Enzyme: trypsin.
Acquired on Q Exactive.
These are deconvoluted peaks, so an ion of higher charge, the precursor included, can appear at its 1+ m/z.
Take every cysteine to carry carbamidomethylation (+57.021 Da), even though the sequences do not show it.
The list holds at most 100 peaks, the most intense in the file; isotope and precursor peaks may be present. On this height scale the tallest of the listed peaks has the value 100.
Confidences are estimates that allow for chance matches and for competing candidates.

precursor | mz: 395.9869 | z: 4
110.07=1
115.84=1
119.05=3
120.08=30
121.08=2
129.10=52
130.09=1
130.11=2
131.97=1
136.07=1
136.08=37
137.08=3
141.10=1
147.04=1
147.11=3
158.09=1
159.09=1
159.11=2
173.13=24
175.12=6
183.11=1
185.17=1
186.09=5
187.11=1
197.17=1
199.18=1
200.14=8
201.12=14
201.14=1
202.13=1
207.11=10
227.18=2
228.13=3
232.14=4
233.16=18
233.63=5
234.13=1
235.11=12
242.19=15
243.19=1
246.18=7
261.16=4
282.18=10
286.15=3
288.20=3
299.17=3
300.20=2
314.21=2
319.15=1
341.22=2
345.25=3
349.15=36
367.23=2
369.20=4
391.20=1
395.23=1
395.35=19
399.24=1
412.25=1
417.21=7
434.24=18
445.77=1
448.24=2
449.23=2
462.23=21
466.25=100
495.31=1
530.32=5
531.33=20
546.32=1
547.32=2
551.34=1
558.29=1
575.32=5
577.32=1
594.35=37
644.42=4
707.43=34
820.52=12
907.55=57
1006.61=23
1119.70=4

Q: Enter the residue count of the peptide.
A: Peptide length = 14 residues.

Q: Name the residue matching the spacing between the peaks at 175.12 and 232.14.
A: The separation is 57.02, consistent with glycine (G) at residue mass 57.02.

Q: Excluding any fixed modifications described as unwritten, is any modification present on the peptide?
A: None.

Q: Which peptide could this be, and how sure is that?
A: YANLLVSLLKPHGR
Confidence: secure, 99%

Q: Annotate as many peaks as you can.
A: 466.25 [y4], 907.55 [y8], 594.35 [y5], 136.08 [imm(Y)], 349.15 [b3], 707.43 [y6], 173.13 [internal SL-CO], 1006.61 [y9], 462.23 [b4], 434.24 [a4], 242.19 [internal LK], 201.12 [internal SL], 820.52 [y7], 235.11 [b2], 207.11 [a2], 200.14 [internal NL-CO], 175.12 [y1], 233.63 [y4^2], 186.09 [internal AN], 575.32 [b5], 369.20 [y3], 1119.70 [y10], 232.14 [y2], 137.08 [imm(Y) 13C], 228.13 [internal NL], 299.17 [internal ANL], 341.22 [internal NLL], 159.11 [internal VS-CO], 448.24 [y4-H2O], 547.32 [a5], 227.18 [internal LL], 314.21 [internal SLL], 199.18 [internal LL-CO], 551.34 [y10-H2O^2], 412.25 [internal ANLL], 445.77 [y8-NH3^2], 234.13 [y4^2 13C], 183.11 [internal SL-H2O], 558.29 [b5-NH3], 187.11 [internal VS], 243.19 [internal LK 13C], 577.32 [y5-NH3], 201.14 [internal NL-CO 13C], 110.07 [imm(H)], 158.09 [y1-NH3], 202.13 [internal SL 13C]